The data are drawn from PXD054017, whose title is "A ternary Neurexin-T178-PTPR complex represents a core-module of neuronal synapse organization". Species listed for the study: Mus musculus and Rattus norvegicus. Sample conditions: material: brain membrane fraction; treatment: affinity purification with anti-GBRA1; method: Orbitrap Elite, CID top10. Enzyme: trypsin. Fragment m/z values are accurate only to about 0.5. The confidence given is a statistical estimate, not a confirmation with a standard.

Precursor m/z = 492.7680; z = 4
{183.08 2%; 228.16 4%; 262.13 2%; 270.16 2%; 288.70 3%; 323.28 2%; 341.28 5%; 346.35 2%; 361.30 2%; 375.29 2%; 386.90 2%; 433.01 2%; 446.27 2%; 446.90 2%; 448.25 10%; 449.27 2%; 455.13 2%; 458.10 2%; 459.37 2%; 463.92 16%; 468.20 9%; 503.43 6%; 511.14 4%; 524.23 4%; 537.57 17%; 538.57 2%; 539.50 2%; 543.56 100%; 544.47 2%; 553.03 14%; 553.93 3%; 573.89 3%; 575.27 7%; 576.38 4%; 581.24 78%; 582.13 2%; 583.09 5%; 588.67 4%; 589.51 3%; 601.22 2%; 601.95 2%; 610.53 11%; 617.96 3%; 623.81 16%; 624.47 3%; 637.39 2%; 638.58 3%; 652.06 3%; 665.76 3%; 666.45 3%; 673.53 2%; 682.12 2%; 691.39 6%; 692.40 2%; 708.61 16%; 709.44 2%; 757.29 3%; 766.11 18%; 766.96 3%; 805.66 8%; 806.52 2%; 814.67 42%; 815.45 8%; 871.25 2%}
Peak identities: 262.13 (y2) | 448.25 (y3) | 691.39 (y5) | 503.43 (y8^2+) | 553.03 (y9^2+) | 610.53 (y10^2+) | 708.61 (y12^2+) | 766.11 (y13^2+) | 814.67 (y14^2+) | 543.56 (y14^3+) | 581.24 (y15^3+) | 623.81 (y16^3+) | 228.16 (b2) | 341.28 (b3) | 666.45 (b6) | 537.57 (y14-H2O^3+ or y14-NH3^3+) | 449.27 (y3 iso1) | 692.40 (y5 iso1)
Likeliest peptide: VKIPDLT[-18.0106]DVNSIDKWSR
Confidence: 0.65
Not ruled out: VKIPDLTD[-18.0106]VNSIDKWSR (0.20)
Positional isomers that this scan does not fully resolve.
Measured neutral mass: 1967.043 Da